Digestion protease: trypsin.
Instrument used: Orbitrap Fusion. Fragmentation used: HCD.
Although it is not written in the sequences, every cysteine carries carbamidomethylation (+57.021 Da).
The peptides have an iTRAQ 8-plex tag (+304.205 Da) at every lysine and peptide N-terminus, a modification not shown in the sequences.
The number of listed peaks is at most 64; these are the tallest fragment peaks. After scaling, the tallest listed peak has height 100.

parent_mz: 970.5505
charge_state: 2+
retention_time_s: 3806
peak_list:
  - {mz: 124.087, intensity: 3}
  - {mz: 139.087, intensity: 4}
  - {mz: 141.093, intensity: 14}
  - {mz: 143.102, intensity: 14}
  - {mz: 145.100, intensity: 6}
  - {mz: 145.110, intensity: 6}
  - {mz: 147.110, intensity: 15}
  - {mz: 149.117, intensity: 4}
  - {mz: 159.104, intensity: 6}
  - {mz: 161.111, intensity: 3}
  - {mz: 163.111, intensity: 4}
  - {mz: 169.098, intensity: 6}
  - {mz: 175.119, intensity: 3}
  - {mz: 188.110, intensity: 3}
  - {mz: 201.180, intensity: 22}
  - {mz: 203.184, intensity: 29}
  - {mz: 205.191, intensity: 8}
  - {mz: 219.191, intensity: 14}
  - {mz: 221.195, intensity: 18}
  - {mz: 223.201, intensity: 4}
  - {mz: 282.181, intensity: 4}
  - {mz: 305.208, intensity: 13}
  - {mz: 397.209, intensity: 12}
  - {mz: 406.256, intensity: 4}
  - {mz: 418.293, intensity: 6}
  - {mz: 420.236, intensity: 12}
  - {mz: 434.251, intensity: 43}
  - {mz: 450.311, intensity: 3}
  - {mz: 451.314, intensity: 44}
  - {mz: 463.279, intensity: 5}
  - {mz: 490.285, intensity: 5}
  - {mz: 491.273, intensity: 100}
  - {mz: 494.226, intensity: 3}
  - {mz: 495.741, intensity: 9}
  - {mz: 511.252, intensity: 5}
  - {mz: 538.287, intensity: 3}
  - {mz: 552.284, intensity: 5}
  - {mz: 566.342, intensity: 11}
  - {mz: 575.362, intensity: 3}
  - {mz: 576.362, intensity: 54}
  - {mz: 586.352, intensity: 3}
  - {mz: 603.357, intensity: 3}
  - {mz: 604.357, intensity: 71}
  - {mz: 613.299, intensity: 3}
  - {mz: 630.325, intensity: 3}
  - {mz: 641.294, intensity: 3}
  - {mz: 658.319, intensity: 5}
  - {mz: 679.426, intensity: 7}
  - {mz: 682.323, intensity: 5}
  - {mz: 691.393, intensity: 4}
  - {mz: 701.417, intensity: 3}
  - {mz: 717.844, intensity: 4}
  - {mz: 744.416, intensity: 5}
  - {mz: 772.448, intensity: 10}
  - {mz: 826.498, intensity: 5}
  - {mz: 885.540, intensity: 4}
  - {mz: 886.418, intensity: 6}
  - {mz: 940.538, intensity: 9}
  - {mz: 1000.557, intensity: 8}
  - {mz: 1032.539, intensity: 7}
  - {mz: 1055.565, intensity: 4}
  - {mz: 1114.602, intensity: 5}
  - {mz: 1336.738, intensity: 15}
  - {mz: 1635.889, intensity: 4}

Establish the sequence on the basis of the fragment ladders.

With m/z 970.5505 and charge 2+, the precursor has a neutral mass of 1939.086 Da.

Series: y; read from: C-terminus; start: water plus a proton (19.018):
y1 451.314: +432.296 = K(+304.21)
y2 566.342: +115.028 = D
y3 679.426: +113.084 = L/I
y4 826.498: +147.072 = F
y5 940.538: +114.040 = N
y6 1055.565: +115.027 = D
y 1336.738: +281.173 = a gap of unknown composition
Whole peptide (MH+) minus the last y ion: 603.36 = maybe L/I + W, after taking off the terminal +304.21; order not shown

Start at 1.007 (a proton) and follow the b series from the N-terminus:
b1 434.251: +433.244 = E with the terminal +304.21
b2 491.273: +57.022 = G
b3 604.357: +113.084 = L/I
b4 701.417: +97.060 = P
b5 772.448: +71.031 = A
b6 885.540: +113.092 = L/I
b7 1000.557: +115.017 = D
b8 1114.602: +114.045 = N

The matched peptide is EGIPALDNFLDK, calculated mass 1939.088 Da. The mass differences alone cannot distinguish L from I.

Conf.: high, 99%
Peak annotations: 451.314 y1, 566.342 y2, 679.426 y3, 826.498 y4, 940.538 y5, 1055.565 y6, 1336.738 y9, 434.251 b1, 491.273 b2, 604.357 b3, 701.417 b4, 772.448 b5, 885.540 b6, 1000.557 b7, 1114.602 b8, 586.352 b3-H2O, 406.256 a1, 463.279 a2, 576.362 a3, 169.098 int(PA), 282.181 int(IPA), 397.209 int(PALD), 511.252 int(PALDN), 658.319 int(PALDNF)